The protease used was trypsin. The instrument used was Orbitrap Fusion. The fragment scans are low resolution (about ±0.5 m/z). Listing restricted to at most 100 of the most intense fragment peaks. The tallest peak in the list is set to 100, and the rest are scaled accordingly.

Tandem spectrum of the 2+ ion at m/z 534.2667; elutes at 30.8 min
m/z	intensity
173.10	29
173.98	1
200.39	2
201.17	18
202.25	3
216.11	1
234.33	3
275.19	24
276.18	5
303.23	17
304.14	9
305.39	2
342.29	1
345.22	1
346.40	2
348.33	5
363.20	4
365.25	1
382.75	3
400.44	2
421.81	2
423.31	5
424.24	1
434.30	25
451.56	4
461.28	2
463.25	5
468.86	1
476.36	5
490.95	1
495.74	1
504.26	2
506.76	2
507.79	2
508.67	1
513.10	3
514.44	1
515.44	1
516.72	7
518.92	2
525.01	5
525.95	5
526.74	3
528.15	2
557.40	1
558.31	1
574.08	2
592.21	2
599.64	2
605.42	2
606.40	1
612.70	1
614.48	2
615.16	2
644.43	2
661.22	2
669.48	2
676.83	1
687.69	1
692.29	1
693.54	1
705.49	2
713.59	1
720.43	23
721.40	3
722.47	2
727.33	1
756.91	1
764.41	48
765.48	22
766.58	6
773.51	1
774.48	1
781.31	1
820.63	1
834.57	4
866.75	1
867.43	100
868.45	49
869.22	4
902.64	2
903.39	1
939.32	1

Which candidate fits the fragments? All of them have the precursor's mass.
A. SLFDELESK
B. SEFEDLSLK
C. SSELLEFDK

Answer: A (SLFDELESK).

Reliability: 99%
Fragment matches: 234.33 y2 | 363.20 y3 | 476.36 y4 | 605.42 y5 | 303.23 y5(2+) | 720.43 y6 | 867.43 y7 | 434.30 y7(2+) | 201.17 b2 | 348.33 b3 | 463.25 b4 | 592.21 b5 | 705.49 b6 | 834.57 b7 | 173.10 a2 | 721.40 y6 M+1 | 868.45 y7 M+1